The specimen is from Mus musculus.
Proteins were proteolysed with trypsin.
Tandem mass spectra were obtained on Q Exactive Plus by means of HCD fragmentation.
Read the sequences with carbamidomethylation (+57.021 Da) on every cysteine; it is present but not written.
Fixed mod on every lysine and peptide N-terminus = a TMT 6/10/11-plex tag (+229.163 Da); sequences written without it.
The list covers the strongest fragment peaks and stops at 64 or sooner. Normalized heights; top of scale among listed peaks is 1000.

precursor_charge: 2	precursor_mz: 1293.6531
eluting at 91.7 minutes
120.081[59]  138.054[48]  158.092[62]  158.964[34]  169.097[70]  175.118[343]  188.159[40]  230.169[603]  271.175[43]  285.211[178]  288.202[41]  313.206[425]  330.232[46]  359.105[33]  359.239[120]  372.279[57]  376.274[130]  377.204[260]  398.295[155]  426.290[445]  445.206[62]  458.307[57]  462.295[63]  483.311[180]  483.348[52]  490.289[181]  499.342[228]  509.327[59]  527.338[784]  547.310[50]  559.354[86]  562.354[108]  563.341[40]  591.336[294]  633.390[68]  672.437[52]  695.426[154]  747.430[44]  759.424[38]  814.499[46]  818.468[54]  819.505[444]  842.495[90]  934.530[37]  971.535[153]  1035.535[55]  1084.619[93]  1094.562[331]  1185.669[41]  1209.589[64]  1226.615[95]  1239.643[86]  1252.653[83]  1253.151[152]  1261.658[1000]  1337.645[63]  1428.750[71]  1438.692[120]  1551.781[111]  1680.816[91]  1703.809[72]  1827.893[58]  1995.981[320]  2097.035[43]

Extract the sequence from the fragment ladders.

The neutral mass of the precursor (m/z 1293.6531, 2+) is 2585.292 Da.

Take water plus a proton (19.018) as the start and read the y series from the C-terminus:
y1 175.118: +156.100 = R
y2 288.202: +113.084 = L/I
y3 359.239: +71.037 = A
y4 458.307: +99.068 = V
y5 559.354: +101.047 = T
y6 672.437: +113.083 = L/I
y7 819.505: +147.068 = F
y8 934.530: +115.025 = D
y9 1094.562: +160.032 = C(+57.02)
y10 1209.589: +115.027 = D
y11 1337.645: +128.056 = Q
y12 1438.692: +101.047 = T
y13 1551.781: +113.089 = L/I
y14 1680.816: +129.035 = E
y15 1827.893: +147.077 = F
y17 1995.981: +168.088 = a mass that would fit A + P
y18 2097.035: +101.054 = T
Intact peptide (MH+) less the final y ion: 489.26 = a mass that would fit E + M, or L/I + M(+15.99), or P + Y, after taking off the terminal +229.16

b series read N-terminus first; origin at a proton (1.007):
b1 377.204: +376.197 = M(+15.99) with the terminal +229.16
b2 490.289: +113.085 = L/I
b3 591.336: +101.047 = T
b5 759.424: +168.088 = a mass that would fit A + P
b7 1035.535: +276.111 = a mass that would fit E + F

Result: M[Oxidation]LT{168.088}FELTQDCDFLTVALR, incomplete where a mass is shown. L is written for L/I.

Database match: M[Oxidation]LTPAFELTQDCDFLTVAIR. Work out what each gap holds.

PA weighs 168.090, for the gap of 168.088.
Total: 2585.307 Da calculated, 2585.292 Da from the precursor.

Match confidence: 99%
Peak assignments: 1261.658 (p-CH4SO++); 527.338 (b3-CH4SO); 230.169 (intact tag); 426.290 (b2-CH4SO); 819.505 (y7); 175.118 (y1); 1094.562 (y9); 1995.981 (y17); 591.336 (b3); 377.204 (b1); 490.289 (b2); 695.426 (b5-CH4SO); 971.535 (b7-CH4SO); 1438.692 (y12); 359.239 (y3); 1551.781 (y13); 1084.619 (b8-CH4SO); 1680.816 (y14); 842.495 (b6-CH4SO); 559.354 (y5); 1703.809 (b13-CH4SO); 1428.750 (b11-CH4SO); 1209.589 (y10); 1337.645 (y11); 462.295 (a2); 445.206 (internal-PAFE); 158.092 (y1-NH3); 120.081 (Imm-F); 1827.893 (y15); 458.307 (y4); 1035.535 (b7); 672.437 (y6); 271.175 (y2-NH3); 2097.035 (y18); 288.202 (y2); 1185.669 (b9-CH4SO); 563.341 (a3); 759.424 (b5); 934.530 (y8)